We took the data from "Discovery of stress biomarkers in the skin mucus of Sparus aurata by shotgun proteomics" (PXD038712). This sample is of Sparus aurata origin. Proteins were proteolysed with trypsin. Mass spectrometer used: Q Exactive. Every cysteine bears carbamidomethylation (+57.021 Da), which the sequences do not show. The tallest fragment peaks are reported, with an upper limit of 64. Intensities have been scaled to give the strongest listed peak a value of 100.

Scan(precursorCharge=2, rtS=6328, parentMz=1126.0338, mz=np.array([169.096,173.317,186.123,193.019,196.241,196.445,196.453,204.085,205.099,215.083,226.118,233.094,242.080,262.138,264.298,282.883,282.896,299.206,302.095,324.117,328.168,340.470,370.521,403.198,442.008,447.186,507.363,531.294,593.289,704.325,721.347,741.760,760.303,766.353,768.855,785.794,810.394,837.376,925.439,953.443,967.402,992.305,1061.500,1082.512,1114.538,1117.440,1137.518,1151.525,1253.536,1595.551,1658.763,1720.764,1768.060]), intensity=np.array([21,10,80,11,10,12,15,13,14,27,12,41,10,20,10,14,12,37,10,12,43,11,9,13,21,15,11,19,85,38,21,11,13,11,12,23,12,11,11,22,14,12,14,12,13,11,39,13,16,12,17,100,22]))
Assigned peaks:
  262.14 y2 +DK
  593.29 y5 +PAY
  721.35 y6 +Q
  1137.52 y10
  1720.76 y15
  953.44 y17²⁺ +GK
  233.09 b2 +MT
  403.20 b4 +IG
  531.29 b5 +K
  1114.54 b10
  1658.76 b15
  704.33 y6-NH3
  215.08 b2-H2O
  328.17 b3-H2O
  205.10 a2
  169.10 internal-PA
  186.12 internal-GK
  226.12 internal-QP
  299.21 internal-IGK
  447.19 internal-PAYD
Leading candidate: MTIGKPEELDGLMDQPAYDK (90%)
Modified residues: none; Calculated mass: 2250.0548 Da; Mass error: -0.8 ppm; Backbone bonds with an ion: 8 of 19; Protein: Glycine cleavage system H protein (gcshb, A0A671XL15); Residues: 217-236; Taxon: Sparus aurata; Precursor neutral mass: 2250.053 Da; Residues whose order the peaks leave open: M1-T2, P6-D10, G11-D14, P16-Y18, D19-K20